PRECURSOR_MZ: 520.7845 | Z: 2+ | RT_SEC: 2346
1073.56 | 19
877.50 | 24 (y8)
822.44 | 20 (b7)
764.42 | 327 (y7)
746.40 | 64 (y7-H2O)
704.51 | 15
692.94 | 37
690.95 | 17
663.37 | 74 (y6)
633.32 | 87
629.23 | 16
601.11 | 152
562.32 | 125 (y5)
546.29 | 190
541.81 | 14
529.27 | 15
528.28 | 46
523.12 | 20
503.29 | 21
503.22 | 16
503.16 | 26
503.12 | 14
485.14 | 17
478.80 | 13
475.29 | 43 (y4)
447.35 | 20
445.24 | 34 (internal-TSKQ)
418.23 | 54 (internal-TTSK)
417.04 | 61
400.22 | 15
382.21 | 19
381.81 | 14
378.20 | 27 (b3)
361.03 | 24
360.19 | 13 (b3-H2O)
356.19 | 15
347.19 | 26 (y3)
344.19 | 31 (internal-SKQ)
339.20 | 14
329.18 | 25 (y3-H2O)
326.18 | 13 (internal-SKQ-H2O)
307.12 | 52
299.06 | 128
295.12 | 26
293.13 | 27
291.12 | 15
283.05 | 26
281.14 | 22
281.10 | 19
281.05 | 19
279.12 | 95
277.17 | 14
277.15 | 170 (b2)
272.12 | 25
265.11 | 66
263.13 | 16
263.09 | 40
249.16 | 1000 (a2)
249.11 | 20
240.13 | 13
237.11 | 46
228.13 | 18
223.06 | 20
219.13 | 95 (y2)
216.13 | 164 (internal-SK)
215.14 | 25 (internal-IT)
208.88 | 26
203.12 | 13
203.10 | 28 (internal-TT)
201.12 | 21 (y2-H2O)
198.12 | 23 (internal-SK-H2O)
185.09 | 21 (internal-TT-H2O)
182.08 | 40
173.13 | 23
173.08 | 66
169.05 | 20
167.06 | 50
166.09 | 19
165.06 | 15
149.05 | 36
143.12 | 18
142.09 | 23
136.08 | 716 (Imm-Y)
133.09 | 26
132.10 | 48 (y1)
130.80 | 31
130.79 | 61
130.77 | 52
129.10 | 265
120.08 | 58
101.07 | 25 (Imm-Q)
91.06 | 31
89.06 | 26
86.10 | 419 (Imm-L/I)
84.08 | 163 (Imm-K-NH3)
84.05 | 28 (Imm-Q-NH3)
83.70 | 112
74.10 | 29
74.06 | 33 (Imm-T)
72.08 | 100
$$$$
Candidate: YITTSKQSL, probability 99%
Elemental formula: C46H77N11O16; Calculated monoisotopic mass: 1039.5550 Da; Precursor error: -0.5 ppm; Backbone bonds with an ion: 8 of 8; Taxon: Homo sapiens; Precursor neutral mass: 1039.554 Da; Stretches of unproven order: none

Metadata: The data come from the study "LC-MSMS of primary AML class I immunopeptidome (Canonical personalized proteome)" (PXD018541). The specimen is from Homo sapiens. Sample details: material: leukemic blasts; clinical group: acute myeloid leukemia; extract: MHC class I peptides. There was no protease digestion in this experiment. MS instrument: Q Exactive HF.